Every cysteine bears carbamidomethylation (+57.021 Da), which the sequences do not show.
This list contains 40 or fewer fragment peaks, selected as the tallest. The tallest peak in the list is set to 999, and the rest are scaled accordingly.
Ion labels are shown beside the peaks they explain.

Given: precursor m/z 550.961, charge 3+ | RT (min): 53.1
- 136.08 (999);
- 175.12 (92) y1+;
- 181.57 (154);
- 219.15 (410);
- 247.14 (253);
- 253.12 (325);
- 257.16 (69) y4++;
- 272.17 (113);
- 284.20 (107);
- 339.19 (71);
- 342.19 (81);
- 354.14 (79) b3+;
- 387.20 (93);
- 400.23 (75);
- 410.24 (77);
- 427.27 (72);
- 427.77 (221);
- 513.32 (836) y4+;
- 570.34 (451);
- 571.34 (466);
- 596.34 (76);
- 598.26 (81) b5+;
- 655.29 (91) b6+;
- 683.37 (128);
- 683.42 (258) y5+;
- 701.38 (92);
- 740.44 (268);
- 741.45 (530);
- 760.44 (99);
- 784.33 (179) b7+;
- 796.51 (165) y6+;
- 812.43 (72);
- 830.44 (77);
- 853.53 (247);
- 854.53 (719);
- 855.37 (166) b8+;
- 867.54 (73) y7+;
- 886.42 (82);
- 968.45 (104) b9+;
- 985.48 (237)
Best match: HTDPFGEALK(+42.01)PIQR, 99%
Elemental formula: C74H115N21O22
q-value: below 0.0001
Protein: Flavin adenine dinucleotide synthase (FAD1, P38913)
Location: 167-180
Observed mass: 1649.861 Da
Stretches of unproven order: H1-D3, P4-F5, P11-Q13

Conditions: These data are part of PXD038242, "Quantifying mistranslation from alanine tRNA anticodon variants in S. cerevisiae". Derived from Saccharomyces cerevisiae. Conditions of this sample: material: cells; medium: medium lacking leucine and uracil. Proteins were cut into peptides with trypsin. MS instrument: Orbitrap Eclipse | fragmentation: HCD.